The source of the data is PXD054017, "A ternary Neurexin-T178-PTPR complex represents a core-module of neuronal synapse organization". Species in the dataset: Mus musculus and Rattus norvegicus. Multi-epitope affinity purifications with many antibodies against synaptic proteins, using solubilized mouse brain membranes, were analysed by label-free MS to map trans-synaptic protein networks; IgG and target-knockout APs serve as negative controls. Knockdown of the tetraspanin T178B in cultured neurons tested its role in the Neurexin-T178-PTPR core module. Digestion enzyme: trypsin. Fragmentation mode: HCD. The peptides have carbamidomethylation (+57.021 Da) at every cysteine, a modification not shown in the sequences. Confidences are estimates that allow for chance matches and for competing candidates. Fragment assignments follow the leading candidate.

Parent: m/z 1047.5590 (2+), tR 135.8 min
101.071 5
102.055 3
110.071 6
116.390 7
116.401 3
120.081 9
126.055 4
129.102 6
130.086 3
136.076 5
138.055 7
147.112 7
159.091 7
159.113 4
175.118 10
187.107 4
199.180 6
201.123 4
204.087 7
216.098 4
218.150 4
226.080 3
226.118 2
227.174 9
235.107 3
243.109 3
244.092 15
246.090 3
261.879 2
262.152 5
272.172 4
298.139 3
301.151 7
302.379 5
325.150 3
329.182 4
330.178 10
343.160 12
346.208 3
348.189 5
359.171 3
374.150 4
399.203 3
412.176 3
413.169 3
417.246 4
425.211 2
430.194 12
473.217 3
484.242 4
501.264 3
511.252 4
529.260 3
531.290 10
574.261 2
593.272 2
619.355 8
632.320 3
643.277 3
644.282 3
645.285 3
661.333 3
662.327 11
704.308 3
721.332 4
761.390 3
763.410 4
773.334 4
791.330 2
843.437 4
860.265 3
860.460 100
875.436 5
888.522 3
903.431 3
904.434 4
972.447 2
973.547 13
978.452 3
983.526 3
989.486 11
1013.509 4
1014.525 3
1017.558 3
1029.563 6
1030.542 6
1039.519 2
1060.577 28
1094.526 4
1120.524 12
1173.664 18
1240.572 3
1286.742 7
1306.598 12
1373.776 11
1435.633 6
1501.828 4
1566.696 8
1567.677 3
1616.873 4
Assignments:
860.460	y8
1060.577	y10
1173.664	y11
973.547	y9
1373.776	y13
175.118	y1
330.178	b3-H2O
120.081	immonium F
227.174	int(LL)
619.355	y5
1286.742	y12
199.180	int(LL-CO)
262.152	y2
101.071	immonium Q
348.189	b3
216.098	int(QS)
201.123	int(SI)
763.410	y7
904.434	b8-H2O iso1
374.150	int(MNQ)
721.332	b6
843.437	y8-NH3
329.182	int(QSL)
1501.828	y14
903.431	b8-H2O
246.090	int(MN)
235.107	b2
704.308	b6-NH3
243.109	int(NQ)
359.171	int(IMN)
791.330	b7-NH3
593.272	b5
Ranked matches:
1. FSIMNQSLLSIPGSPFLSR, probability 99%
Mods: none
Chemical formula: C95H152N24O27S
Explained intensity: 47%
Bonds covered: 13 of 18
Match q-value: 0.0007
Stretches of unproven order: F1-S2, M4-N5, G13-S14, P15-L17
Likely interfering peptide: SVNEVMEWMNNVMNAQAK [z=2] - y1 147.112, b2 187.107, y2 218.150, b3 301.151, y3 346.208, y4 417.246, b4 430.194, b5 529.260, y5 531.290, y6 662.327, y7 761.390, y8 875.436, y9 989.486, y10 1120.524, y11 1306.598, y12 1435.633, y13 1566.696